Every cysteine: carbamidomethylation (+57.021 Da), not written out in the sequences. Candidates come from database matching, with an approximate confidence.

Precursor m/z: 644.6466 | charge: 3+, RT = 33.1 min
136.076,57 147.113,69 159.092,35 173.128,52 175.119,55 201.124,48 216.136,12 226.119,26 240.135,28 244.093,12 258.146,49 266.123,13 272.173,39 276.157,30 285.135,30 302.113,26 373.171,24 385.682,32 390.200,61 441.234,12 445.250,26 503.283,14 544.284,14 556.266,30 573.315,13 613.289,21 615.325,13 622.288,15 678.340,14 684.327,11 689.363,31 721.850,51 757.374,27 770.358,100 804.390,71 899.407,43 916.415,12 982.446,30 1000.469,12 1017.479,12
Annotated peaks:
m/z 147.113: y1
m/z 159.092: imm(W)
m/z 244.093: internal-NE
m/z 258.146: y2-18
m/z 276.157: y2
m/z 285.135: b2
m/z 302.113: internal-DW
m/z 373.171: y3-17
m/z 385.682: b6^2+
m/z 390.200: y3
m/z 441.234: b3
m/z 503.283: y4
m/z 556.266: b4
m/z 613.289: b10-18^2+
m/z 622.288: b10^2+
m/z 689.363: y5
m/z 770.358: b6
m/z 804.390: y6
m/z 899.407: b7
m/z 982.446: b8-18
Putative peptide: FHRDVDETKDWINEK [99%]
Chemical formula: C85H126N24O28; Theoretical neutral mass: 1930.9173 Da; Share of listed intensity explained: 58%; Bond coverage: 11 of 14; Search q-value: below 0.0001; Residues the ladder does not order: F1-H2, V5-D6, T8-K9

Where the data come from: The analysed material came from Dreissena polymorpha. The enzyme used for digestion was trypsin. Measured on Q Exactive HF.